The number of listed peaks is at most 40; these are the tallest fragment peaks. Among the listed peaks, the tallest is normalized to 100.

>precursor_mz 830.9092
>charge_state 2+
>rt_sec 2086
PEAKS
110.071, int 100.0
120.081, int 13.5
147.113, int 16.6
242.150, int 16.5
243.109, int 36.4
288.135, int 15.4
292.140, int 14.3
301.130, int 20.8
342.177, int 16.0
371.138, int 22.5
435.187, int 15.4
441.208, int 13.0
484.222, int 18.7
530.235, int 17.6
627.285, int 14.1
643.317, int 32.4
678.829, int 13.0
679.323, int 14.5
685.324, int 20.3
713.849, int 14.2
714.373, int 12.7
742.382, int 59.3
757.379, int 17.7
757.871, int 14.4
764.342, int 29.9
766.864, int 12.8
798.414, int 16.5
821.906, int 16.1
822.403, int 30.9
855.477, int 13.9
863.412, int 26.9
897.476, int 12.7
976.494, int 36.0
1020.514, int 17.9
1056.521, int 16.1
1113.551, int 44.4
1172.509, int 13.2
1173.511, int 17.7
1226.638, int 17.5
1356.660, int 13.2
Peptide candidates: unknown
Measured neutral mass: 1659.804 Da

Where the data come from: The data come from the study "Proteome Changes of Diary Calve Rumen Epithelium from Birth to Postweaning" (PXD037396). The origin of the sample is Bos taurus. Digestion enzyme: trypsin. Data were collected with HCD fragmentation on Q Exactive HF.